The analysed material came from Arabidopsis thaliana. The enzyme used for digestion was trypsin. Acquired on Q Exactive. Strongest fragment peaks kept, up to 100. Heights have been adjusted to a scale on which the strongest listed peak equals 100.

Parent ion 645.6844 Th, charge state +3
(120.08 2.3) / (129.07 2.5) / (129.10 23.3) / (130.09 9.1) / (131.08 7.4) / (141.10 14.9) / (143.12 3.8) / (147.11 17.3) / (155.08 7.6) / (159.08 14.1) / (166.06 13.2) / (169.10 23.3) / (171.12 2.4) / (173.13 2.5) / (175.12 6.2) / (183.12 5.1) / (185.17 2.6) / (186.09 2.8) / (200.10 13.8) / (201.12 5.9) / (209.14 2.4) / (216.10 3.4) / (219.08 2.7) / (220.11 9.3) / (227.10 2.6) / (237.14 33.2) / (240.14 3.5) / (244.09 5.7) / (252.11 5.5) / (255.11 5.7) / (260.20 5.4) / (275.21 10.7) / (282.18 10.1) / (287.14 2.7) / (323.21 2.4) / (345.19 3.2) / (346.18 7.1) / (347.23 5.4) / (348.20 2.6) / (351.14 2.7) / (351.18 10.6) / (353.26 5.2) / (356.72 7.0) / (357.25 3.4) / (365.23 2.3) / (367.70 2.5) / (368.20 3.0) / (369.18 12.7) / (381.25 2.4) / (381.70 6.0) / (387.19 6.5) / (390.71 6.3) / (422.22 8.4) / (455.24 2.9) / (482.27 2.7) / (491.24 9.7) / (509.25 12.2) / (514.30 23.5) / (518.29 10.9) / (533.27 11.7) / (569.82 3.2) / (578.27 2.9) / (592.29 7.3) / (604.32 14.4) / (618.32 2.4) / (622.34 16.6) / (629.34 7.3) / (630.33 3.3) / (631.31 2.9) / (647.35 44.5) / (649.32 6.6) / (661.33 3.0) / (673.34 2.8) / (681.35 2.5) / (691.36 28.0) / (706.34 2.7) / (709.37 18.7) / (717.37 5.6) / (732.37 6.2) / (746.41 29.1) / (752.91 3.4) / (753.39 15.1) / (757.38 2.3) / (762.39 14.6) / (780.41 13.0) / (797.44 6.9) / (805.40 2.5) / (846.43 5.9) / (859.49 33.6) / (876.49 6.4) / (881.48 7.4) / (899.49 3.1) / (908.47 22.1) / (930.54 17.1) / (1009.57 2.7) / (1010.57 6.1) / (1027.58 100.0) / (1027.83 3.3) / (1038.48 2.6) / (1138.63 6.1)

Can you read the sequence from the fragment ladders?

Given a precursor m/z of 645.6844 and a charge of 3+, the neutral mass equals 1934.031 Da.

The y series goes from the C-terminus, and its starting value is water plus a proton (19.018):
y1 147.11: +128.09 = K
y2 275.21: +128.10 = K
y4 518.29: +243.08 = possibly D + Q, or E + N (order not shown)
y5 647.35: +129.06 = E
y6 746.41: +99.06 = V
y7 859.49: +113.08 = L/I
y8 930.54: +71.05 = A
y9 1027.58: +97.04 = P
The last y ion falls 907.46 short of MH+, which corresponds to an unassigned stretch

b ladder from the N-terminus, baseline proton = 1.007:
b2 237.14: +236.13 = possibly H + V (order not shown)
b3 351.18: +114.04 = N
b4 422.22: +71.04 = A
b5 509.25: +87.03 = S
b6 622.34: +113.09 = L/I
b7 709.37: +87.03 = S
b8 780.41: +71.04 = A
b9 908.47: +128.06 = Q

What the steps support is [236.13]NASLSAQPALVE[243.08]KK; they leave the rest open. I and L are not distinguished.

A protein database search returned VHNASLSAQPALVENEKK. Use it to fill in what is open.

VH weighs 236.127, for the gap of 236.13.
NE weighs 243.086, for the gap of 243.08.
Calculated mass 1934.022 Da; observed 1934.031 Da.

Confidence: firm, 99%
Fragment annotation: 147.11 [y1+ +K], 275.21 [y2+ +K], 518.29 [y4+ +NE], 647.35 [y5+ +E], 746.41 [y6+ +V], 859.49 [y7+ +L], 930.54 [y8+ +A], 1027.58 [y9+ +P], 514.30 [y9++], 237.14 [b2+ +VH], 351.18 [b3+ +N], 422.22 [b4+ +A], 509.25 [b5+ +S], 622.34 [b6+ +L], 709.37 [b7+ +S], 780.41 [b8+ +A], 390.71 [b8++], 908.47 [b9+ +Q], 129.10 [y1-H2O+], 130.09 [y1-NH3+], 629.34 [y5-H2O+], 1009.57 [y9-H2O+], 1010.57 [y9-NH3+], 1138.63 [y10-NH3+], 569.82 [y10-NH3++], 491.24 [b5-H2O+], 604.32 [b6-H2O+], 691.36 [b7-H2O+], 346.18 [b7-H2O++], 762.39 [b8-H2O+], 381.70 [b8-H2O++], 209.14 [a2+], 131.08 [internal-AS-CO], 141.10 [internal-PA-CO], 159.08 [internal-AS], 169.10 [internal-PA], 173.13 [internal-SL-CO], 183.12 [internal-SL-H2O], 186.09 [internal-NA], 200.10 [internal-AQ], 201.12 [internal-SL], 216.10 [internal-EN-CO], 244.09 [internal-EN], 252.11 [internal-HN], 282.18 [internal-PAL], 287.14 [internal-SAQ], 368.20 [internal-AQPA], 381.25 [internal-PALV]